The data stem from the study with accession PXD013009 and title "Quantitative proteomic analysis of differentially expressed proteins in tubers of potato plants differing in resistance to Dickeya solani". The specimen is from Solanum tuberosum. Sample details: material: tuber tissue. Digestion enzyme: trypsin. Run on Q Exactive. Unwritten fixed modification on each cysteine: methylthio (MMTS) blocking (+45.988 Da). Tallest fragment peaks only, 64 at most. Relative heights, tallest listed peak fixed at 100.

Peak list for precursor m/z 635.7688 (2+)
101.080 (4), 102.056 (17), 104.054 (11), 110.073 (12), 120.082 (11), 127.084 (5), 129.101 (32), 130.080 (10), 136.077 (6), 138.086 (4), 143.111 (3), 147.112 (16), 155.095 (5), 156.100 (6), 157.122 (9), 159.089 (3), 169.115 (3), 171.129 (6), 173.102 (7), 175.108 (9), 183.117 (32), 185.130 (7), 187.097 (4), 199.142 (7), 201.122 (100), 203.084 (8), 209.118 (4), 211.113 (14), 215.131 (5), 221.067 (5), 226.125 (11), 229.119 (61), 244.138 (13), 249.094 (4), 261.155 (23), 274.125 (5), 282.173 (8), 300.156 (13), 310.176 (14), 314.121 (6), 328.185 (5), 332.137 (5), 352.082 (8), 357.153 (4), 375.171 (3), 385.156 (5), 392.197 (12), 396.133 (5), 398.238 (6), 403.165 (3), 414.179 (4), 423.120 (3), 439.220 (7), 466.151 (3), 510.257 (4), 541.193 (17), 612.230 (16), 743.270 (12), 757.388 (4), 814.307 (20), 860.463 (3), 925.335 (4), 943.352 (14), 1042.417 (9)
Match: EVVEAMACMNK (prob. 0.99)
PTMs: only the fixed ones
Chemical formula: C50H87N13O17S4
Precursor error: +0.4 ppm
Bond coverage: 9 of 10
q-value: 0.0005
Observed mass: 1269.523 Da
Order not shown by the fragments: E1-V2
Interpreted peaks: a2+ = 201.122; b2+ = 229.119; y1-H2O+ = 129.101; y2+ = 261.155; y7+ = 814.307; y4+ = 541.193; a1+ = 102.056; y5+ = 612.230; y1+ = 147.112; b3-H2O+ = 310.176; y8+ = 943.352; int. VEA = 300.156; y6+ = 743.270; y3+ = 392.197; immonium M = 104.054; y9+ = 1042.417; int. MAC = 352.082; int. AM = 203.084; b4-H2O+ = 439.220; b3+ = 328.185; y8-H2O+ = 925.335; b5-H2O+ = 510.257; int. AMAC = 423.120; y3-NH3+ = 375.171; int. EAMA = 403.165